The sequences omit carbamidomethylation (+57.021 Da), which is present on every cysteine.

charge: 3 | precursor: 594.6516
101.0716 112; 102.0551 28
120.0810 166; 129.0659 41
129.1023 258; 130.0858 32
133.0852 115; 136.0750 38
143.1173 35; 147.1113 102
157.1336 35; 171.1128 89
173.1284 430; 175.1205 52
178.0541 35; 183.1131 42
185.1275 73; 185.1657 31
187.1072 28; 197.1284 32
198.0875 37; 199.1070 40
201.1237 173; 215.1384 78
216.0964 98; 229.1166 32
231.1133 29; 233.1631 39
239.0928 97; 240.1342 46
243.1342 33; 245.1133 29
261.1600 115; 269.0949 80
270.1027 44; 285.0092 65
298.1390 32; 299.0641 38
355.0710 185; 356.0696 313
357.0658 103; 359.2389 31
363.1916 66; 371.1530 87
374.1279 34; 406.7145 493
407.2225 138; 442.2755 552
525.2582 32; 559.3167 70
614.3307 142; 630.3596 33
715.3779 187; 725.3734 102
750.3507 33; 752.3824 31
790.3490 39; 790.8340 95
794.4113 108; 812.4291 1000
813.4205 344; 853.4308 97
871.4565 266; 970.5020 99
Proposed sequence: EKGIDLSQVPTGDPLGR
Match probability: 90%
Elemental formula: C76H128N22O27
Mass error: +0.6 ppm
Intensity explained: 56%
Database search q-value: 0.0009
From protein: Dihydrolipoyllysine-residue succinyltransferase component of 2-oxoglutarate dehydrogenase complex (odhB, P16263)
Taxon: Bacillus subtilis
Explained peaks:
175.1205	y(1)
442.2755	y(4)
614.3307	y(6)
715.3779	y(7)
812.4291	y(8)
406.7145	y(8)^2+
871.4565	b(8)
970.5020	b(9)
794.4113	y(8)-H2O
240.1342	b(2)-H2O
298.1390	b(3)-NH3
525.2582	b(5)-H2O
725.3734	b(7)-H2O
363.1916	b(7)-H2O^2+
853.4308	b(8)-H2O
102.0551	a(1)
143.1173	int. GI-CO
171.1128	int. GI
173.1284	int. LS-CO
183.1131	int. LS-H2O
197.1284	int. VP
199.1070	int. PT
201.1237	int. LS
101.0716	imm Q

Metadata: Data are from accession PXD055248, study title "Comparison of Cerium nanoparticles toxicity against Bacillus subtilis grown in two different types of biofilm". Species sampled: Bacillus subtilis. Conditions of this sample: strain: NCIB3610. Proteins were cut into peptides with trypsin. MS used: Q Exactive.